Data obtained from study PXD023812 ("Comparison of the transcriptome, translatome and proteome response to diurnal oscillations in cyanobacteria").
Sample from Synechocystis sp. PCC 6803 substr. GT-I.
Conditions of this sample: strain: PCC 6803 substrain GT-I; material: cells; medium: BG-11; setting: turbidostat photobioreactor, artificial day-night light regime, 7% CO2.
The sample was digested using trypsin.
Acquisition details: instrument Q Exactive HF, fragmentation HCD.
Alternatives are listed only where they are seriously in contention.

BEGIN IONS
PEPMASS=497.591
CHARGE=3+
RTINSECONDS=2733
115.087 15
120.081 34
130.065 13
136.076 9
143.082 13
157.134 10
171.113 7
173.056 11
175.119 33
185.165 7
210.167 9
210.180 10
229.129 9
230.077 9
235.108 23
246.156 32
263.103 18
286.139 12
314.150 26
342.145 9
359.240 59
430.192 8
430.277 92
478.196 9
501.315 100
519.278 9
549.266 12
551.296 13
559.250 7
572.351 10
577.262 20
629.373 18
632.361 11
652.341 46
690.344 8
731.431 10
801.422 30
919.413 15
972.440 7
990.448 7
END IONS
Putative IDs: {"FN(deam)SQVLGDGAAAIAR": "firm"}
Chemical formula: C64H103N19O22
Calculated monoisotopic mass: 1489.7525 Da
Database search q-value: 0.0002
From protein: Probable cytosol aminopeptidase (pepA, P73971)
Location: 85-99
Neutral mass: 1489.751 Da
Fragment annotation: y5 at 501.315, y4 at 430.277, y3 at 359.240, Imm-F at 120.081, y1 at 175.119, y2 at 246.156, y9 at 801.422, a2 at 235.108, b5 at 577.262, b2 at 263.103, y7 at 629.373, AA-CO internal at 115.087, b9 at 919.413, AA internal at 143.082, LGD internal at 286.139, a5 at 549.266, GD internal at 173.056, y6 at 572.351, y2-NH3 at 229.129, b4 at 478.196, GDG internal at 230.077, b6 at 690.344, N(deam)SQV internal at 430.192, LG internal at 171.113, b10-H2O at 972.440, b10 at 990.448, b5-H2O at 559.250